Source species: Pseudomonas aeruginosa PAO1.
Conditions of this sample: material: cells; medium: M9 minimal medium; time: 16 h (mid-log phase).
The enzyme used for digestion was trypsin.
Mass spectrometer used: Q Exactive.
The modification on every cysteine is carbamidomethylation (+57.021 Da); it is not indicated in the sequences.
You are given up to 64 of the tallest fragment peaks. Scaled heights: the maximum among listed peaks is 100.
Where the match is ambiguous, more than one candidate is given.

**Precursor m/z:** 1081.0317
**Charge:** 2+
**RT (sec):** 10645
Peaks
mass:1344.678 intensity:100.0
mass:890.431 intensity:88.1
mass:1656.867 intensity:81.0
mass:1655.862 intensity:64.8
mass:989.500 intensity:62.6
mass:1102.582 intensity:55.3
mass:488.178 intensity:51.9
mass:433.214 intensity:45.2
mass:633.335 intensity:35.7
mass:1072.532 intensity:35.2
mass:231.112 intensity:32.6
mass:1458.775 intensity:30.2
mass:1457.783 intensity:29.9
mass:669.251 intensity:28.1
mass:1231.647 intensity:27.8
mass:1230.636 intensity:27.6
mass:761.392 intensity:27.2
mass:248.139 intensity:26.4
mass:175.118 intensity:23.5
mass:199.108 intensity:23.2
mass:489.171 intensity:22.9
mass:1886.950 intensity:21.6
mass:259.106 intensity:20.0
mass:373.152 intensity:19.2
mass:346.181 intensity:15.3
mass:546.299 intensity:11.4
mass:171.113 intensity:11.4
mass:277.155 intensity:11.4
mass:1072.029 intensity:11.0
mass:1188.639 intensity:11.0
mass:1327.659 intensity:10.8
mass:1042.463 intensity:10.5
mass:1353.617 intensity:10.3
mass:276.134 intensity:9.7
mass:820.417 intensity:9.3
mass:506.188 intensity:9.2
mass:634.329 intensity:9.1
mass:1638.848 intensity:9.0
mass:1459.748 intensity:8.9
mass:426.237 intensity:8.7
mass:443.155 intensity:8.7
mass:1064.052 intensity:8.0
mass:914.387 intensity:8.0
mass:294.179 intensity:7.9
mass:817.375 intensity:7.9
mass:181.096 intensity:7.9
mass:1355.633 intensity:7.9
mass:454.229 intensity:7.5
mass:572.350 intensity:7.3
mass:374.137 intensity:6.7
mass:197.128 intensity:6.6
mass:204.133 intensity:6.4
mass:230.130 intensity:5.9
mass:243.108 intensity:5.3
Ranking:
- QFDDPTLNQLVEQSLSGNR (0.99)
Mods: none; Formula: C91H145N27O34; Calculated mass: 2160.0447 Da; Source protein: Multidrug efflux outer membrane protein OprN (oprN, Q9I0Y7); Organism: Pseudomonas aeruginosa
Ions assigned:
* 1344.68 = y12
* 890.43 = y8
* 1656.87 = y15 iso1
* 1655.86 = y15
* 989.50 = y9
* 1102.58 = y10
* 488.18 = b4-H2O
* 433.21 = y4
* 633.34 = y6
* 1072.53 = precursor-NH3^2
* 1458.78 = y13 iso1
* 1457.78 = y13
* 1231.65 = y11 iso1
* 1230.64 = y11
* 761.39 = y7
* 248.14 = a2
* 175.12 = y1
* 199.11 = internal-PT
* 259.11 = b2-NH3
* 373.15 = b3-H2O
* 346.18 = y3
* 546.30 = y5
* 171.11 = internal-PT-CO
* 1072.03 = precursor-H2O^2
* 1327.66 = y12-NH3
* 1042.46 = b9-NH3
* 276.13 = b2
* 506.19 = b4
* 1638.85 = y15-NH3
* 426.24 = internal-PTLN
* 914.39 = b8-NH3
* 817.38 = b7
* 181.10 = internal-PT-H2O
* 374.14 = b3-NH3
* 243.11 = internal-NQ